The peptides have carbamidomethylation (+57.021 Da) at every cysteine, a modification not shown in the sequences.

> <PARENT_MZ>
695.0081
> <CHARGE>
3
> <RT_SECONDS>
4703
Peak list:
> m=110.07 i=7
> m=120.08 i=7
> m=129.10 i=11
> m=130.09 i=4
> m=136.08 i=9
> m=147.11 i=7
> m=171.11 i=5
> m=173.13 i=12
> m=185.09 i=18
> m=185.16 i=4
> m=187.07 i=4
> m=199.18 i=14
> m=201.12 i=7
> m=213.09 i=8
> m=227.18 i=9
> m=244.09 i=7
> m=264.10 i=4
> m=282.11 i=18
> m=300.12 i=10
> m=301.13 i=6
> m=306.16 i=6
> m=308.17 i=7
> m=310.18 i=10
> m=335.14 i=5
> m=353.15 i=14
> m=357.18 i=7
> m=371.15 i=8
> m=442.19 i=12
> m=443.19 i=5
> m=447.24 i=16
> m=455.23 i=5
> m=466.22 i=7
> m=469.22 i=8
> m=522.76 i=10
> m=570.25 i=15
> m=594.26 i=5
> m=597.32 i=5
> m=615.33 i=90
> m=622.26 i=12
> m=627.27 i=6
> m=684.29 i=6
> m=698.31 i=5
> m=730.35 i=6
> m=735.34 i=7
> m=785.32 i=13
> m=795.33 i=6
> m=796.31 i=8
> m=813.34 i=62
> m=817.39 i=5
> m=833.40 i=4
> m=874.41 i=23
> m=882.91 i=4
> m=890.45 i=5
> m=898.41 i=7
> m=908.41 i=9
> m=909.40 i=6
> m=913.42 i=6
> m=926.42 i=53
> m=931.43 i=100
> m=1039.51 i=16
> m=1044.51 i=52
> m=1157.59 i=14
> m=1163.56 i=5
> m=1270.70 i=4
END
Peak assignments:
- 147.11: y1
- 310.18: y2
- 447.24: y3
- 615.33: y5
- 308.17: y5(2+)
- 730.35: y6
- 817.39: y7
- 874.41: y8
- 931.43: y9
- 466.22: y9(2+)
- 1044.51: y10
- 522.76: y10(2+)
- 1157.59: y11
- 213.09: b2
- 300.12: b3
- 371.15: b4
- 442.19: b5
- 570.25: b6
- 627.27: b7
- 684.29: b8
- 813.34: b9
- 926.42: b10
- 1039.51: b11
- 129.10: y1-H2O
- 130.09: y1-NH3
- 913.42: y9-H2O
- 282.11: b3-H2O
- 353.15: b4-H2O
- 795.33: b9-H2O
- 796.31: b9-NH3
- 908.41: b10-H2O
- 909.40: b10-NH3
- 185.09: a2
- 171.11: LG internal
- 187.07: GE internal
- 199.18: II-CO internal
- 227.18: II internal
- 244.09: GGE internal
- 301.13: HY internal
- 306.16: PAH internal
- 357.18: GGEI internal
- 469.22: PAHY internal
- 110.07: Imm-H
- 136.08: Imm-Y
Peptide call: DPSAAQGGEIILGGSDPAHYK
Conf.: more likely than not
Alternatives: PDSAAQGGEIILGGSDPAHYK - less likely
Two adjacent residues could be the other way round.

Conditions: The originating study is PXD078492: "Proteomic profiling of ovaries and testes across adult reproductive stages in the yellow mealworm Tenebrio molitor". Material from Tenebrio molitor was analysed. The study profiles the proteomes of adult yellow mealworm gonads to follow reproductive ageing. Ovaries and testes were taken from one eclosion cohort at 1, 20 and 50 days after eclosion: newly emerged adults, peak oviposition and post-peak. Sample details: material: ovary; time: 1 days post-eclosion. Digested with trypsin. Acquisition details: instrument Q Exactive HF, fragmentation HCD.